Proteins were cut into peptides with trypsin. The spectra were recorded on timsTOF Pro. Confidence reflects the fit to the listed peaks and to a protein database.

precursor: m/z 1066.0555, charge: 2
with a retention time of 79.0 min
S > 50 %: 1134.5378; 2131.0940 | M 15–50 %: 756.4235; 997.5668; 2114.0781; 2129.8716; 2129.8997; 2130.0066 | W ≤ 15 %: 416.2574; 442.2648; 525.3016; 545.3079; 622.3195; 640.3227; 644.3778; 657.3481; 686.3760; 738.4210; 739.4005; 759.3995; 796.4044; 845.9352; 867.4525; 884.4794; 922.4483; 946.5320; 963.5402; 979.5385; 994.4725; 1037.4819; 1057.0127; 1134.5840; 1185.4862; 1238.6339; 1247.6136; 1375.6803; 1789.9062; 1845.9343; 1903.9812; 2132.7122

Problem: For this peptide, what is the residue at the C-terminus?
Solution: Arginine (R)

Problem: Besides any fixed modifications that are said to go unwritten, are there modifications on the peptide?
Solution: The answer is no.

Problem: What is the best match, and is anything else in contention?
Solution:
#1 NILTTNVQIPDYDVEAGIR - very strong

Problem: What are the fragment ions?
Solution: 416.2574 (y4+), 442.2648 (b4+), 525.3016 (b5-H2O+), 545.3079 (y5+), 640.3227 (b6-NH3+), 644.3778 (y6+), 657.3481 (b6+), 738.4210 (b7-H2O+), 739.4005 (b7-NH3+), 756.4235 (b7+), 759.3995 (y7+), 867.4525 (b8-NH3+), 884.4794 (b8+), 922.4483 (y8+), 979.5385 (b9-H2O+), 997.5668 (b9+), 1037.4819 (y9+), 1134.5378 (y10+), 1247.6136 (y11+), 1375.6803 (y12+), 1903.9812 (y17+), 2131.0940 (precursor+)